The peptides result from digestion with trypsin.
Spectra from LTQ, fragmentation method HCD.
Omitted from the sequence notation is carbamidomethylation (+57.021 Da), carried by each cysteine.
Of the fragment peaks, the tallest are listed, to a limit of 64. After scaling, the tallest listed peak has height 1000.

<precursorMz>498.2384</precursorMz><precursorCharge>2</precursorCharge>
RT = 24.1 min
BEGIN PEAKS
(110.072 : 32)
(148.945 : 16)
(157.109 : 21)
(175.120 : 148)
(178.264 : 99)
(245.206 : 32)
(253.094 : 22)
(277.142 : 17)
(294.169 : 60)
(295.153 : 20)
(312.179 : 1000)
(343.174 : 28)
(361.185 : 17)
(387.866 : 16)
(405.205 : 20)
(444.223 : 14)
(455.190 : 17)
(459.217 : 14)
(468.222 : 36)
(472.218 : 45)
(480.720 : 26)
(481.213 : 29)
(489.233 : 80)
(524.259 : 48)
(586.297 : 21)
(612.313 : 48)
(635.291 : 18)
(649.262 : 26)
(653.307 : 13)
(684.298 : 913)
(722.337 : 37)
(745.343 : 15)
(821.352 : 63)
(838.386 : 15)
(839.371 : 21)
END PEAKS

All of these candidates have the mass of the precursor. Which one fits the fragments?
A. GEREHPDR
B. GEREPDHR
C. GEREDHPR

Answer B: GEREPDHR. Matching b and y ions: 7 for A, 9 for B and 7 for C.

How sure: very high
Annotated peaks: 175.120: y1, 312.179: y2, 524.259: y4, 653.307: y5, 405.205: y6 2+, 343.174: b3, 472.218: b4, 684.298: b6, 821.352: b7, 157.109: y1-H2O, 294.169: y2-H2O, 295.153: y2-NH3, 635.291: y5-H2O, 455.190: b4-NH3, 444.223: a4, 489.233: p-H2O 2+, 253.094: int. DH, 110.072: immonium H